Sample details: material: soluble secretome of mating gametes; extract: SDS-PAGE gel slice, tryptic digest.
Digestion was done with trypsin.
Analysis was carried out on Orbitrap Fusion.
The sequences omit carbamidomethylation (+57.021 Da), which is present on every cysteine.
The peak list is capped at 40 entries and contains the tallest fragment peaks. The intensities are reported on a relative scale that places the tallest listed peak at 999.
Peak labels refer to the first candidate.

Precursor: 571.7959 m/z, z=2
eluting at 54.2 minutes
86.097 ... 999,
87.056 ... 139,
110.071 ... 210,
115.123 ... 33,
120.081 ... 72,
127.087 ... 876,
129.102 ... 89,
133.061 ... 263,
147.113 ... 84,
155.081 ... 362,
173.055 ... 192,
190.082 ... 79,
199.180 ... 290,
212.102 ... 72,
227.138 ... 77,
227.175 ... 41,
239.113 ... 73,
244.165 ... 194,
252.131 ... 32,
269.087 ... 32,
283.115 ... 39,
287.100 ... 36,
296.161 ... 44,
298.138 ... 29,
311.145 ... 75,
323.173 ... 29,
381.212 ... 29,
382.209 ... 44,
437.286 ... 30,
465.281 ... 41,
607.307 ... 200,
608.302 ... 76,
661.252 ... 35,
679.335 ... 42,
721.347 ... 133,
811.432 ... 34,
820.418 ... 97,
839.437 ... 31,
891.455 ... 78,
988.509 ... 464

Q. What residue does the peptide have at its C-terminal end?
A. Lysine, i.e. K.

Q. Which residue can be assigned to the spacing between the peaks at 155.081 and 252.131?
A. The separation is 97.050, consistent with proline (P) at residue mass 97.053.

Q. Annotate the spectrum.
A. y1 +K (147.113), y3 +AY (381.212), y5 +PE (607.307), y6 +N (721.347), y7 +V (820.418), y8 +A (891.455), y9 +P (988.509), b2 +GP (155.081), b3 +P (252.131), b4 +A (323.173), y1-H2O (129.102), a2 (127.087), internal-NP (212.102), internal-PEA (298.138), internal-PAVN (382.209), internal-PAVNPE (608.302), imm N (87.056)

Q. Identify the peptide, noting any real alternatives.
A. GPPAVNPEAYK
Assignment confidence: confident, 99%
Runners-up: none